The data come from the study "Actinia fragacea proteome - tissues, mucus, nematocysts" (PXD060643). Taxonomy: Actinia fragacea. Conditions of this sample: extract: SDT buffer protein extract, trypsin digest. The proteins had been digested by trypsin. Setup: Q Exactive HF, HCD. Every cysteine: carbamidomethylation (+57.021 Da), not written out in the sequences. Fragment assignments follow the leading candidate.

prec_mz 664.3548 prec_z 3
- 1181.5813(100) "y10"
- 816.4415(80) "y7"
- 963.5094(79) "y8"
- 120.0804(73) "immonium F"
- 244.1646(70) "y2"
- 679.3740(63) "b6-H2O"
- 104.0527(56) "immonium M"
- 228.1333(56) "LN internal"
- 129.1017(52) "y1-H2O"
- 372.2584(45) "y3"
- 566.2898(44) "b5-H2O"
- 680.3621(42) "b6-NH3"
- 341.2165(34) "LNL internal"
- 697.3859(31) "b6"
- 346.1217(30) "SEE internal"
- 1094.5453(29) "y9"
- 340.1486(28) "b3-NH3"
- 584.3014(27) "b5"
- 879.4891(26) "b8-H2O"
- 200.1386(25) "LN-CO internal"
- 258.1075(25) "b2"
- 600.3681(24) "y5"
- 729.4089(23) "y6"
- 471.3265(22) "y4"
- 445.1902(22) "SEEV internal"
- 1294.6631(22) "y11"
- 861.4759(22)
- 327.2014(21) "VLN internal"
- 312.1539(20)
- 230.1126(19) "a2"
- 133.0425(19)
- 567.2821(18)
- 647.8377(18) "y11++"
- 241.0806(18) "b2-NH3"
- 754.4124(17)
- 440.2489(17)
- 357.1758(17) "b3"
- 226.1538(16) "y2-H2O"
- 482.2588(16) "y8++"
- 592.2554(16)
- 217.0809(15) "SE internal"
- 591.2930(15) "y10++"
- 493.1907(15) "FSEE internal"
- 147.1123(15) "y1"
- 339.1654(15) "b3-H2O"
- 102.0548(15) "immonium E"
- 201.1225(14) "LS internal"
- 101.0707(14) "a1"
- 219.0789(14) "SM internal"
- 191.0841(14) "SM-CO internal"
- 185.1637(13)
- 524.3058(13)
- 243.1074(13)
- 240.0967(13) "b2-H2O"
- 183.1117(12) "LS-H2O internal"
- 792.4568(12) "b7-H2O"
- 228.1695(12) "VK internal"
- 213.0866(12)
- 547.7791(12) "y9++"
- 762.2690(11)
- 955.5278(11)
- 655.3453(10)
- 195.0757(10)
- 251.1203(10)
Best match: QEVLNLLSMFSEEVKPK, 0.99
Modifications: none | Formula: C89H147N21O28S | Calculated mass: 1990.0445 Da | Precursor mass error: -1.0 ppm | Explained intensity: 86% | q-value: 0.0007 | Precursor neutral mass: 1990.043 Da | Residues whose order the peaks leave open: Q1-E2, L4-N5